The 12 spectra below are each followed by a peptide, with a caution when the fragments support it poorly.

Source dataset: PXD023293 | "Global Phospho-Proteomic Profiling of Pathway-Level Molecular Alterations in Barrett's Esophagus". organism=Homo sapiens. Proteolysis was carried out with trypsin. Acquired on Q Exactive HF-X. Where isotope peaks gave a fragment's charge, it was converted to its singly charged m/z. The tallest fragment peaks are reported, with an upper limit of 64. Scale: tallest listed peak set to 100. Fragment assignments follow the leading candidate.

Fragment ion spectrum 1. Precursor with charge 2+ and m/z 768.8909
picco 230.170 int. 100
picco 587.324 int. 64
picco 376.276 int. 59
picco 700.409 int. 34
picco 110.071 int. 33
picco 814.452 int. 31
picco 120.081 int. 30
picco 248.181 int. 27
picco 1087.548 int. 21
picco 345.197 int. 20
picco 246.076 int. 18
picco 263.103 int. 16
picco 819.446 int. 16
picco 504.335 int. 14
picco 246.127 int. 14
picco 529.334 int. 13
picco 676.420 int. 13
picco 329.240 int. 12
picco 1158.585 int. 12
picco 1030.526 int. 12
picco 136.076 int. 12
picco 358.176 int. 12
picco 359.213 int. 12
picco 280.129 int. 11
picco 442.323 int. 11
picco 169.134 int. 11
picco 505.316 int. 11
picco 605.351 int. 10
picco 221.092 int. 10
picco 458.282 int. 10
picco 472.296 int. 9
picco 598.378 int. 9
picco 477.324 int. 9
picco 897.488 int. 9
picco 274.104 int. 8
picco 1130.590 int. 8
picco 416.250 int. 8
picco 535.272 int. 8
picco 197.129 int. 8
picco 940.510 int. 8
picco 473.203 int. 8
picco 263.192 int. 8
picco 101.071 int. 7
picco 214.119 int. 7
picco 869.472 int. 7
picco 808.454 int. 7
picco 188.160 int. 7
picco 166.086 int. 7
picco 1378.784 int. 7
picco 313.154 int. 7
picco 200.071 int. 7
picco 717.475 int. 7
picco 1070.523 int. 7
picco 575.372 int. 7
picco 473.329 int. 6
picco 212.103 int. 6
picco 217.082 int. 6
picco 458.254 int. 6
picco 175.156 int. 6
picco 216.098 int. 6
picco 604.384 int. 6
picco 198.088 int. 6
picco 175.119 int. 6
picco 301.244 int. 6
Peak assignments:
166.09,y1
280.13,y2
359.21,b1
472.30,b2
587.32,b3
700.41,b4
814.45,b5
1030.53,b7
1087.55,b8
1158.59,b9
263.10,y2-NH3
897.49,b6-H2O
1070.52,b8-NH3
1130.59,a9
274.10,int TDG
120.08,imm(F)
230.17,intact tag
Shortlist:
* (tmt)-ELDINTDGAVNF | 99%

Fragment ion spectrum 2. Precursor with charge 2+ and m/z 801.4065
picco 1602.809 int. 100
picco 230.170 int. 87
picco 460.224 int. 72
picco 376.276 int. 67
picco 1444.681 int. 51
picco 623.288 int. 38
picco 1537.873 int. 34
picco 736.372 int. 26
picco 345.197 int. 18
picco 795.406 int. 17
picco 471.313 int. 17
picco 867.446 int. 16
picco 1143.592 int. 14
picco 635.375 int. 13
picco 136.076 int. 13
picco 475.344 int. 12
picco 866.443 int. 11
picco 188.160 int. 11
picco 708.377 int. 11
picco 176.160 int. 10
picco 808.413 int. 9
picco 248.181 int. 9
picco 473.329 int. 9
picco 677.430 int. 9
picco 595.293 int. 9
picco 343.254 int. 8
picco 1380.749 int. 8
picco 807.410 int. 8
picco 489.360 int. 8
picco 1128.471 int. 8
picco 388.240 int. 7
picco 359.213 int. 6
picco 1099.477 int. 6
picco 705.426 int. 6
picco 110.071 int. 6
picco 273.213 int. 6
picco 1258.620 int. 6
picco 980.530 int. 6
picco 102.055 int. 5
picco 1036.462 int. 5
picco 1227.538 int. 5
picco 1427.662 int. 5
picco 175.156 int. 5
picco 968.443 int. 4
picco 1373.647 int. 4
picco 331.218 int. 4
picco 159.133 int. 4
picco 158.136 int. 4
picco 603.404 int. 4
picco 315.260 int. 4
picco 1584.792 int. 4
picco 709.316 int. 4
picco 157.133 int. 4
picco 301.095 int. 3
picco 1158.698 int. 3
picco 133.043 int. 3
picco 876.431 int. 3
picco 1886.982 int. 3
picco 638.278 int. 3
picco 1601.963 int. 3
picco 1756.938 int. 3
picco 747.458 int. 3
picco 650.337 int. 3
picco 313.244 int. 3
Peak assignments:
376.28,y1
475.34,y2
635.38,y3
795.41,y4
866.44,y5
345.20,b1
460.22,b2
623.29,b3
736.37,b4
807.41,b5
595.29,a3
708.38,a4
133.04,imm(C(cam))
136.08,imm(Y)
230.17,intact tag
Shortlist:
* (tmt)-DDYIAC(cam)C(cam)VK(tmt) | 99%

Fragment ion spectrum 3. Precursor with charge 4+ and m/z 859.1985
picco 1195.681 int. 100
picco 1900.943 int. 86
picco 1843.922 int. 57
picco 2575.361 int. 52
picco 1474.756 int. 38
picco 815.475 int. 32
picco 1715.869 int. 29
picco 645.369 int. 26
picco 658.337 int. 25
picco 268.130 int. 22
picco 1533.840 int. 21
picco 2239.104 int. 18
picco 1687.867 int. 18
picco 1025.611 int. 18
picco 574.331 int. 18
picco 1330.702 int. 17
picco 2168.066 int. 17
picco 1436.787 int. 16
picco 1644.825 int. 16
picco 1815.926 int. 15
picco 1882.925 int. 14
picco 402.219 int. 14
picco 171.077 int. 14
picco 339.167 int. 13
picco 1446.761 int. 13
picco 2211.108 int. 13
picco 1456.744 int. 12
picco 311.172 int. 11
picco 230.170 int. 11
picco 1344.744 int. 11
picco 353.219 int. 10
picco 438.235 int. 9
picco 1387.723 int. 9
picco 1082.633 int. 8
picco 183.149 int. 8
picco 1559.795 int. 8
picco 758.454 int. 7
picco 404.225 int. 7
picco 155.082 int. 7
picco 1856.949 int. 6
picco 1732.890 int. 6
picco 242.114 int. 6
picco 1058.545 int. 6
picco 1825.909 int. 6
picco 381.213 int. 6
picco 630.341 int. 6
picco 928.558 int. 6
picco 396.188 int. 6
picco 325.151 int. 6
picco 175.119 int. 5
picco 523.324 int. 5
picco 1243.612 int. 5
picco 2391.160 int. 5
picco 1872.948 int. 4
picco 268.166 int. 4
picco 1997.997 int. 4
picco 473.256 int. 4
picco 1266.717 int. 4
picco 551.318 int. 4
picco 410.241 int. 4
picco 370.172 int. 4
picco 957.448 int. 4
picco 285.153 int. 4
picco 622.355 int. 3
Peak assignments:
175.12,y1
404.23,y4
574.33,y6
645.37,y7
758.45,y8
815.48,y9
928.56,y10
1025.61,y11
1082.63,y12
1195.68,y13
1266.72,y14
1436.79,y16
402.22,b2
473.26,b3
658.34,b5
957.45,b8
1998.00,b17
2168.07,b19
2239.10,b20
2391.16,b22-H2O
630.34,a5
2211.11,a20
242.11,int P(ox)GA
268.13,int P(ox)GP
268.17,int GPL
339.17,int AP(ox)GP
370.17,int AGQP(ox)
381.21,int P(ox)GPL
438.24,int P(ox)GPLG
551.32,int P(ox)GPLGI
230.17,intact tag
Shortlist:
* (tmt)-GDAGQP(ox)GEK(tmt)GSP(ox)GAQGP(ox)P(ox)GAP(ox)GPLGIAGITGAR | 70%

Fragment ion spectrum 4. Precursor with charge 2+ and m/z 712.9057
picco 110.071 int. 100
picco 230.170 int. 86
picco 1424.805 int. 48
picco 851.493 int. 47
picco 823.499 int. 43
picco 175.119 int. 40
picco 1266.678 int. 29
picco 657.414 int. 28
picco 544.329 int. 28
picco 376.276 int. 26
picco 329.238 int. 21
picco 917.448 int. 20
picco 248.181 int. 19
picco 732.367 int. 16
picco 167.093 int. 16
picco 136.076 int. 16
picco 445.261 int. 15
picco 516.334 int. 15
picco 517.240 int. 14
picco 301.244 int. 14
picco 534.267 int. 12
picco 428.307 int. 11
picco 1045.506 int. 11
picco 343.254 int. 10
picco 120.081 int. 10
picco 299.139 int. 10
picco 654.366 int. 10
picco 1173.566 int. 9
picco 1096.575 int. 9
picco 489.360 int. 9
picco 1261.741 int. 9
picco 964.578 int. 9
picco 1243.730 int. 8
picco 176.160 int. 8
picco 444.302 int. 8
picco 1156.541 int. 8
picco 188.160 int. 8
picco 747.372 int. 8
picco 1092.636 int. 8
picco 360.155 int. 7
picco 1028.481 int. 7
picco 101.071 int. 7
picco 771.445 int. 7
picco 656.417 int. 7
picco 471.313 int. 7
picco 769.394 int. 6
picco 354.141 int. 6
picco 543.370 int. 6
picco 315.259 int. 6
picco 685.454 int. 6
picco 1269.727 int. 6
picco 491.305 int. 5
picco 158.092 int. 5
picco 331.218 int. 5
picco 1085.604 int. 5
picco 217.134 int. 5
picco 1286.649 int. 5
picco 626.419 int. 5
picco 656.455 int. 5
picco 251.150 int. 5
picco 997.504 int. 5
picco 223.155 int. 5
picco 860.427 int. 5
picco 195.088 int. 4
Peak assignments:
654.37,y3
769.39,y4
997.50,y6
1096.58,y7
329.24,b1
428.31,b2
656.42,b4
771.45,b5
1243.73,b7
301.24,a1
1424.81,precursor
136.08,imm(Y)
230.17,intact tag
Shortlist:
* (tmt)-VVLDDK(tmt)DY | 55%

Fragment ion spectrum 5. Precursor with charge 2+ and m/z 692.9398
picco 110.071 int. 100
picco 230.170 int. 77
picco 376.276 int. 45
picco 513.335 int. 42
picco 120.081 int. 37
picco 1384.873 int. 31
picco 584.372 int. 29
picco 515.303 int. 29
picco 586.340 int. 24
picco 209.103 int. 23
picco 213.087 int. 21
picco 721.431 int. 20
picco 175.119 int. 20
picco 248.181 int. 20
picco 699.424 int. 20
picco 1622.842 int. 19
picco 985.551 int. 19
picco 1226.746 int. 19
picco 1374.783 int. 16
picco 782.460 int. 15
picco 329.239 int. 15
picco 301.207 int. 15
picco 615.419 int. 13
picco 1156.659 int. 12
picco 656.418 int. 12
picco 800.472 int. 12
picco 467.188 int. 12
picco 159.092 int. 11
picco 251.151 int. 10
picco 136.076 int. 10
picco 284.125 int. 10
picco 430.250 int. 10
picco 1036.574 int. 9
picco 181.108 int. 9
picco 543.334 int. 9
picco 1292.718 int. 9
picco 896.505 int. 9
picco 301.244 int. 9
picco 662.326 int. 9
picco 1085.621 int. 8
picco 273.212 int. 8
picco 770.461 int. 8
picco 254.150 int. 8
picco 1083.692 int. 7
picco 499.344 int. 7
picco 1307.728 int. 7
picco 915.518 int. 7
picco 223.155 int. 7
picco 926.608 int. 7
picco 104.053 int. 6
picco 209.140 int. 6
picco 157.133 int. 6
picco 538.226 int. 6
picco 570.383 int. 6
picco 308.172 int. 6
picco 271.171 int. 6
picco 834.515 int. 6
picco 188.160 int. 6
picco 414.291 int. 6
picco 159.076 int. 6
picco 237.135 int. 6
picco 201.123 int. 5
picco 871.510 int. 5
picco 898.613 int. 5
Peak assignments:
175.12,y1
615.42,y5
301.21,b1
414.29,b2
770.46,b6
871.51,b7
273.21,a1
1384.87,precursor
230.17,intact tag
Shortlist:
* (tmt)-ALAGIDTLLIR | 75%

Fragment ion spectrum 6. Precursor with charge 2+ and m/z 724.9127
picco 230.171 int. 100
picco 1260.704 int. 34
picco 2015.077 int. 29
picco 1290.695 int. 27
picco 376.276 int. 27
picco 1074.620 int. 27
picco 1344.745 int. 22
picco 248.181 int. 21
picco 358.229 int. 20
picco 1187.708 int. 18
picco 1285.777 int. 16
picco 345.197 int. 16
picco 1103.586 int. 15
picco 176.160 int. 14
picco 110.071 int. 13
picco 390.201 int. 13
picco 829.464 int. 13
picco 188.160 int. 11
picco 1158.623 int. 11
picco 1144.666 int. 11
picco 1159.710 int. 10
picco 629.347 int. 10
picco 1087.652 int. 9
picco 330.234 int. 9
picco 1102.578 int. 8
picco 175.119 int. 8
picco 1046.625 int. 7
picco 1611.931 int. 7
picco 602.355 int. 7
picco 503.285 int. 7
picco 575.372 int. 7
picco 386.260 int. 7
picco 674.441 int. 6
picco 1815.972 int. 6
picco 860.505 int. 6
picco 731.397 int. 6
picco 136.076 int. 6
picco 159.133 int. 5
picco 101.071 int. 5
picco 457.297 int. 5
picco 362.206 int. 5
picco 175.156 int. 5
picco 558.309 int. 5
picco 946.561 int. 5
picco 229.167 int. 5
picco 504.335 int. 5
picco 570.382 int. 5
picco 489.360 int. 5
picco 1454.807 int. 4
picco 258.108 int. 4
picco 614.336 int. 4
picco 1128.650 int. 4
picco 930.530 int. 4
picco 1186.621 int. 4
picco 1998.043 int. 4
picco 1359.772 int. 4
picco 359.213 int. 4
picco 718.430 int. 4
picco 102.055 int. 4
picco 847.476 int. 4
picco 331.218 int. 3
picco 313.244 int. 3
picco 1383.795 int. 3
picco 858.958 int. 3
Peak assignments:
718.43,y5
847.48,y6
390.20,b1
503.29,b2
602.36,b3
731.40,b4
1260.70,b7
1359.77,b8
829.46,y6-H2O
1128.65,b6-NH3
362.21,a1
102.06,imm(E)
230.17,intact tag
Shortlist:
* (tmt)-C(cam)LVEK(tmt)GDVA | 85%

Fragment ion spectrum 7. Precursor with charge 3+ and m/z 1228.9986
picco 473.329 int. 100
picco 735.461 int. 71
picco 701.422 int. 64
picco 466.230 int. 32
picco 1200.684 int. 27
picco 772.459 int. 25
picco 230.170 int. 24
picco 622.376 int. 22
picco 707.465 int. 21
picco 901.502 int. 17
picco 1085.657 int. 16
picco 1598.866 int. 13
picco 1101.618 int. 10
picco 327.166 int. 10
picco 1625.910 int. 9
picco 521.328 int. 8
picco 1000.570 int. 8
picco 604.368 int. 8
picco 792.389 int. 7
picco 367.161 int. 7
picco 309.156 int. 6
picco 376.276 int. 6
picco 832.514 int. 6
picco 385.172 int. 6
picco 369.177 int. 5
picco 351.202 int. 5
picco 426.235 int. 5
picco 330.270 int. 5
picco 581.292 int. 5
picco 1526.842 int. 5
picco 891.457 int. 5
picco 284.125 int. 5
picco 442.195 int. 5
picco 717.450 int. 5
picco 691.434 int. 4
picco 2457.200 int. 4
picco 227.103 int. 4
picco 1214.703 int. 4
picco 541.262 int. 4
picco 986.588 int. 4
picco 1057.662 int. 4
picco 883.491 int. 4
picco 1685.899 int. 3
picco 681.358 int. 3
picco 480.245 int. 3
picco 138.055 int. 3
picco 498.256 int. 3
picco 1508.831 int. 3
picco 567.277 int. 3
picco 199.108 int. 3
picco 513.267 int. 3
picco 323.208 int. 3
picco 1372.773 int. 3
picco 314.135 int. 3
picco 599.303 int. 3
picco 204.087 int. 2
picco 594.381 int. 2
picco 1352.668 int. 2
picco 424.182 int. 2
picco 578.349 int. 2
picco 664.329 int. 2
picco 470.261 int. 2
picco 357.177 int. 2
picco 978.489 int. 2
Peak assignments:
376.28,y1
473.33,y2
604.37,y3
701.42,y4
772.46,y5
901.50,y6
1000.57,y7
1101.62,y8
1214.70,y9
1372.77,y11
1598.87,y13
1685.90,y14
521.33,b2
622.38,b3
735.46,b4
832.51,b5
986.59,b7
1085.66,b8
1200.68,b9
1526.84,b12
1625.91,b13
883.49,y6-H2O
717.45,b4-H2O
1508.83,b12-H2O
330.27,a1
594.38,a3
707.47,a4
1057.66,a8
199.11,int PT
227.10,int PE
284.13,int PEG
309.16,int PTQ-H2O
314.14,int DPT
327.17,int PTQ
351.20,int PPGV
369.18,int PGVD
385.17,int PEGT
426.24,int PTQV
442.20,int DPTQ
466.23,int PPGVD
498.26,int PEGTL
513.27,int PTQVS
567.28,int PGVDPT
599.30,int PEGTLT
230.17,intact tag
Shortlist:
* K(tmt)YTLPPGVDPTQVSSSLSPEGTLTVEAPMPK(tmt) | 99%

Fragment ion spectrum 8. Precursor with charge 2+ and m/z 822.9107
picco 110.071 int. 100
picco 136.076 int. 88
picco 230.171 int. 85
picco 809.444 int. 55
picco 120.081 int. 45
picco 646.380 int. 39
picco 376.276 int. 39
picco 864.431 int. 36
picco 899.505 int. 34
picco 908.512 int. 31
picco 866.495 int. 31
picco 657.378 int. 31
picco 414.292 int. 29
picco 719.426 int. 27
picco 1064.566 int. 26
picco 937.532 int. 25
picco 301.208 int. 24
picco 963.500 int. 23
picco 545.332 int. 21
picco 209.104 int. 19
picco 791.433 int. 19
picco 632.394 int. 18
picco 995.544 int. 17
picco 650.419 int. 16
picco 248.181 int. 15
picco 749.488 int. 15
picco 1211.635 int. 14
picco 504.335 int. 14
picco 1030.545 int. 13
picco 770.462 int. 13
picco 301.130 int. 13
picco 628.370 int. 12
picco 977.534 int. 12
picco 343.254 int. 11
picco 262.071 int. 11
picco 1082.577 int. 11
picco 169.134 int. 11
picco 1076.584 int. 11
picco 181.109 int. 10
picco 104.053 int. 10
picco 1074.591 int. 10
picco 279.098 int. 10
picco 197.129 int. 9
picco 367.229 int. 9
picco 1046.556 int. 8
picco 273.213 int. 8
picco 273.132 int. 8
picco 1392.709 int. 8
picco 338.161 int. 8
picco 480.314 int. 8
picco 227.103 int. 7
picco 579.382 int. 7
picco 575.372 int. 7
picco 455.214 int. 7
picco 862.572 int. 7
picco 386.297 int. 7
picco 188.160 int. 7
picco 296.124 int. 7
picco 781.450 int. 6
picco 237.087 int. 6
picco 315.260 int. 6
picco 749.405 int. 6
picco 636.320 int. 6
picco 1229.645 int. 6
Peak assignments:
296.12,y2
343.25,b1
414.29,b2
657.38,b4
770.46,b5
899.51,b6
1030.55,b7
279.10,y2-NH3
315.26,a1
386.30,a2
104.05,imm(M)
136.08,imm(Y)
230.17,intact tag
Shortlist:
* (tmt)-IAQDLEMYGVNY | 85%

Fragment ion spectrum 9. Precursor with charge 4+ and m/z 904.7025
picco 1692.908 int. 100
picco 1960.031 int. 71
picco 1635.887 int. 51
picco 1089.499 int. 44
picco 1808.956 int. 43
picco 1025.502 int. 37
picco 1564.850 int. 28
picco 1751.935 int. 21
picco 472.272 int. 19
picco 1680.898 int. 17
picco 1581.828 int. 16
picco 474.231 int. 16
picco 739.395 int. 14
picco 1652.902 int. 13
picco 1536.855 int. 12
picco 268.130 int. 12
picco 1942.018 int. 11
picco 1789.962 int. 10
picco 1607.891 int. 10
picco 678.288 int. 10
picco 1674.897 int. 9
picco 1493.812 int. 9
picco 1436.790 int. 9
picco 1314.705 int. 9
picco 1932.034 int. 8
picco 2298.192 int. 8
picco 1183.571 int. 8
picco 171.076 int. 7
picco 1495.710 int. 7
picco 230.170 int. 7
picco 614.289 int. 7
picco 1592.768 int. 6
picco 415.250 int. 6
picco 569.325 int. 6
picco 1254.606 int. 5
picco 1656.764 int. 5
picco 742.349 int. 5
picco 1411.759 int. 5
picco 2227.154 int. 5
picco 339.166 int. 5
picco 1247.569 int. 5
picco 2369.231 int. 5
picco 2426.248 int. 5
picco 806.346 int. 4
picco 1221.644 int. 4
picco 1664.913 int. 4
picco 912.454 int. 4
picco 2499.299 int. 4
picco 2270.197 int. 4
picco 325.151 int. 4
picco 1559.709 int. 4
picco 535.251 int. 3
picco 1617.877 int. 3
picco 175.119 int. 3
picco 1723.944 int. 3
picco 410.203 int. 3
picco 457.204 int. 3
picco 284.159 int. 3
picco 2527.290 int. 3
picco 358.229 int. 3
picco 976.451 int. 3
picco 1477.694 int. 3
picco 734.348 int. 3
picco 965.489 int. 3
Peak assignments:
175.12,y1
474.23,y4
678.29,y6
806.35,y7
976.45,y9
1089.50,y10
1247.57,y12
1559.71,y16
1656.76,y17
415.25,b3
472.27,b4
569.33,b5
739.40,b7
965.49,b9
1436.79,b12
1493.81,b13
1564.85,b14
1635.89,b15
1692.91,b16
1789.96,b17
1960.03,b19
2227.15,b22
2298.19,b23
2369.23,b24
2426.25,b25
2527.29,b26
457.20,y4-NH3
614.29,y6-CH4SO
742.35,y7-CH4SO
912.45,y9-CH4SO
1025.50,y10-CH4SO
1183.57,y12-CH4SO
1254.61,y13-CH4SO
1495.71,y16-CH4SO
1592.77,y33-NH3++
1617.88,b15-H2O
1674.90,b16-H2O
1942.02,b19-H2O
1536.86,a14
1607.89,a15
1664.91,a16
1932.03,a19
2270.20,a23
2499.30,a26
171.08,int P(ox)G
268.13,int GPP(ox)
284.16,int P(ox)GL
325.15,int GPP(ox)G
339.17,int AGPP(ox)
410.20,int PP(ox)GAA
535.25,int PP(ox)GPP(ox)G
230.17,intact tag
Shortlist:
* (tmt)-GGAGPP(ox)GPEGGK(tmt)GAAGPP(ox)GPP(ox)GAAGTP(ox)GLQGM(ox)P(ox)GER | 70%

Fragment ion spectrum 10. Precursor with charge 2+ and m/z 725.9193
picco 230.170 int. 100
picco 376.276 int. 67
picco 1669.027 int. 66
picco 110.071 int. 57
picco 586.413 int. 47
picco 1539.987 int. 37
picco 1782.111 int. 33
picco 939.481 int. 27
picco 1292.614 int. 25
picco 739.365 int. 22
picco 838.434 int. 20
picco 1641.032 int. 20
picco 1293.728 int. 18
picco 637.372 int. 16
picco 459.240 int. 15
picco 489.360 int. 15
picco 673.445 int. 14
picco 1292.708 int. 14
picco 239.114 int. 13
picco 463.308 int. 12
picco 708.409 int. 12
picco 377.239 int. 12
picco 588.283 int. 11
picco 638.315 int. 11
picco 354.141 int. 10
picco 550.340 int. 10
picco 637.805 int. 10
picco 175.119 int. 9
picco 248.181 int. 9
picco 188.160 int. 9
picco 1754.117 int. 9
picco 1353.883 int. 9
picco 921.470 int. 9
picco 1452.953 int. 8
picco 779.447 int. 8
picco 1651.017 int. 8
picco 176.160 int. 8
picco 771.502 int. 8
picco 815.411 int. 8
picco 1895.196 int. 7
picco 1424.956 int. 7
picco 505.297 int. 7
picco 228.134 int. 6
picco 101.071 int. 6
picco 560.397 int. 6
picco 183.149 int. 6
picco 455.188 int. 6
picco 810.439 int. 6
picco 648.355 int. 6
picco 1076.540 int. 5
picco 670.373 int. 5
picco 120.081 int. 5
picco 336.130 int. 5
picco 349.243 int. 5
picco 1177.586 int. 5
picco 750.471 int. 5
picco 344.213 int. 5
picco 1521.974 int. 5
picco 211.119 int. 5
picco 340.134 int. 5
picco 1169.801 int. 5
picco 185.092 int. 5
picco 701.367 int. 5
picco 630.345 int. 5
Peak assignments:
376.28,y1
489.36,y2
750.47,y4
344.21,b1
459.24,b2
588.28,b3
701.37,b4
815.41,b5
120.08,imm(F)
230.17,intact tag
Shortlist:
* (tmt)-NDEINFLK(tmt) | 90%

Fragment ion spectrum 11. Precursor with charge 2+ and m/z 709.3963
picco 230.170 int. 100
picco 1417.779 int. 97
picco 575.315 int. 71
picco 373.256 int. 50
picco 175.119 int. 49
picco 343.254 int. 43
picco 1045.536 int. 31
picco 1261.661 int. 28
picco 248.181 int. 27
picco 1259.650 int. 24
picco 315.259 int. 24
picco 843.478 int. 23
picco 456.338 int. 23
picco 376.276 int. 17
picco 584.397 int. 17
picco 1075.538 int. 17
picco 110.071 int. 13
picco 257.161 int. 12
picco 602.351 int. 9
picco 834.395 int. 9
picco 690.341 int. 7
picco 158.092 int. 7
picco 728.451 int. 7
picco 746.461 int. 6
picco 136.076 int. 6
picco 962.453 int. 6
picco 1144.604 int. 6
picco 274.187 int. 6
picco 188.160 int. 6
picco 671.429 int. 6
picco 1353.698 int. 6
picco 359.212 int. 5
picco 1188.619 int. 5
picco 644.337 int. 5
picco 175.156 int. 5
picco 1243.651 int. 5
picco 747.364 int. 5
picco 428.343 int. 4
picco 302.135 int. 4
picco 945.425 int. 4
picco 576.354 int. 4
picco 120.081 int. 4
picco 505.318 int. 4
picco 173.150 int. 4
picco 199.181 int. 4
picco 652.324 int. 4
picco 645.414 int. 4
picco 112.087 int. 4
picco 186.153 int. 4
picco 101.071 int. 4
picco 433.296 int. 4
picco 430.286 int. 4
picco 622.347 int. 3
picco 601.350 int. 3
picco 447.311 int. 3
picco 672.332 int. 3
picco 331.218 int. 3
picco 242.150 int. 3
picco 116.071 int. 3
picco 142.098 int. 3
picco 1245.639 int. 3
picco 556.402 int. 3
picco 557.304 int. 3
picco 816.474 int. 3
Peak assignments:
175.12,y1
274.19,y2
373.26,y3
575.32,y5
690.34,y6
747.36,y7
834.40,y8
962.45,y9
1075.54,y10
343.25,b1
456.34,b2
584.40,b3
671.43,b4
728.45,b5
843.48,b6
1045.54,b8
1144.60,b9
158.09,y1-NH3
257.16,y2-NH3
557.30,y5-H2O
672.33,y6-H2O
945.43,y9-NH3
315.26,a1
428.34,a2
556.40,a3
1417.78,precursor
242.15,int LQ
302.14,int SDV
101.07,imm(Q)
112.09,imm(R-NH3)
230.17,intact tag
Shortlist:
* (tmt)-LLQSGN(deam)SDVVR | 99%

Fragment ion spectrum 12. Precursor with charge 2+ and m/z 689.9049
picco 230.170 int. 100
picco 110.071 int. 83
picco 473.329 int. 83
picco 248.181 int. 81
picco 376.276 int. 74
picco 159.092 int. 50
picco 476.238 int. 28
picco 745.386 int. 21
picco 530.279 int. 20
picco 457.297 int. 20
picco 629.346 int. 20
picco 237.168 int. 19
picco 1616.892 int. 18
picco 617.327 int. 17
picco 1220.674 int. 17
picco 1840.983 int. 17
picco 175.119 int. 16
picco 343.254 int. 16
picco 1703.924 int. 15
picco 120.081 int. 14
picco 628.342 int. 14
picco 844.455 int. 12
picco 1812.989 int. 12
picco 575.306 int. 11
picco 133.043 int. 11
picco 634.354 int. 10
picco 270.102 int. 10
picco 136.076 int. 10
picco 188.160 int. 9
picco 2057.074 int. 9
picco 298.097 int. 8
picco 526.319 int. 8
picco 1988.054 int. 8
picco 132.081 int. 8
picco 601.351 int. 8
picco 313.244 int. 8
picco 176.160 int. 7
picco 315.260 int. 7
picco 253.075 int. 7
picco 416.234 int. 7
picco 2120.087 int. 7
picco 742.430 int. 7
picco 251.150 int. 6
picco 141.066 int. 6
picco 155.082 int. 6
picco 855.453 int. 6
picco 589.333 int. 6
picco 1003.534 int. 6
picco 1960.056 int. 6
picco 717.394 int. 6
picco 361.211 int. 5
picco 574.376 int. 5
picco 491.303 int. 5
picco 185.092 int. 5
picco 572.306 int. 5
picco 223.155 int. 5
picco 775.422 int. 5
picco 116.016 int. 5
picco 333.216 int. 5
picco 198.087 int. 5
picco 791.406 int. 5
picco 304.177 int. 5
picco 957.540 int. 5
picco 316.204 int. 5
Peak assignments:
376.28,y1
491.30,y2
361.21,b1
476.24,b2
575.31,b3
775.42,b5
1003.53,b7
333.22,a1
230.17,intact tag
Shortlist:
* (tmt)-MDVISIDK(tmt) | 80%